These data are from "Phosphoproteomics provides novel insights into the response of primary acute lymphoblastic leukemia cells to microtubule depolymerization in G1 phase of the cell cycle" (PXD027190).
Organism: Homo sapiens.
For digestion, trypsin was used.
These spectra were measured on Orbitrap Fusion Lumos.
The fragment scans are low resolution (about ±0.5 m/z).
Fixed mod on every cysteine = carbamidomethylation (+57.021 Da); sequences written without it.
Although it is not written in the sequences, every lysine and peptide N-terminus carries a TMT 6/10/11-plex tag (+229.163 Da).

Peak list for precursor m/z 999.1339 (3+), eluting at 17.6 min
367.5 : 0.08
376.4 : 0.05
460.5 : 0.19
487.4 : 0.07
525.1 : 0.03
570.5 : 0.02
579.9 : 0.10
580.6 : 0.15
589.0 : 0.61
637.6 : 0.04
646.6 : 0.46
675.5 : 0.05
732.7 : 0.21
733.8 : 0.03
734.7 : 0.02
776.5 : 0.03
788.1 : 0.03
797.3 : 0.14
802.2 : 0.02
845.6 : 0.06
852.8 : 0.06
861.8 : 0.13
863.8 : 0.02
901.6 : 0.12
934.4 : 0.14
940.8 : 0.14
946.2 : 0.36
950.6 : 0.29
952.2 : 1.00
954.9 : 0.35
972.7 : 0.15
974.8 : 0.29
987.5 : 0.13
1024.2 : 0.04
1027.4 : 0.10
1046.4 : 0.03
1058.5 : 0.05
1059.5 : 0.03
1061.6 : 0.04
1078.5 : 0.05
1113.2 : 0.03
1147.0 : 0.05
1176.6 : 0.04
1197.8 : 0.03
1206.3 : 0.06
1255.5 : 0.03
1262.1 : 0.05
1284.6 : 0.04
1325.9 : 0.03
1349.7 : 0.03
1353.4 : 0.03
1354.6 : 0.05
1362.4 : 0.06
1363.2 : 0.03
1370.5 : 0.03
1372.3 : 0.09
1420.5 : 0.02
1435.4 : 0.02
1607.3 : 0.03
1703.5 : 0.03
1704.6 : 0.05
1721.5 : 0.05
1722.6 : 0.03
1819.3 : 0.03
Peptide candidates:
1) TGVTSTS[+79.9663]DSEEEGDDQEGEKK	80%
2) TGVTSTSDS[+79.9663]EEEGDDQEGEKK	15%
Too few site-determining ions to place the modification firmly.
Protein match: PC4 and SFRS1-interacting protein (PSIP1, O75475)
Protein positions: 267-287
Assignments for the first candidate:
* 367.5 = y2 2+
* 376.4 = y1
* 460.5 = y4 2+
* 487.4 = b3
* 589.0 = b10-H3PO4 2+ or y6 2+
* 646.6 = y7 2+ or y13 3+
* 675.5 = b5
* 732.7 = y9 2+
* 776.5 = b6
* 797.3 = y10 2+
* 861.8 = y11 2+ or b15-H3PO4 2+
* 901.6 = y4-H2O or b15-H2O 2+
* 974.8 = b16 2+
* 1027.4 = y14 2+
* 1058.5 = b8
* 1059.5 = b8 isotope
* 1061.6 = y15-H3PO4 2+
* 1206.3 = y18-H3PO4 2+
* 1704.6 = b14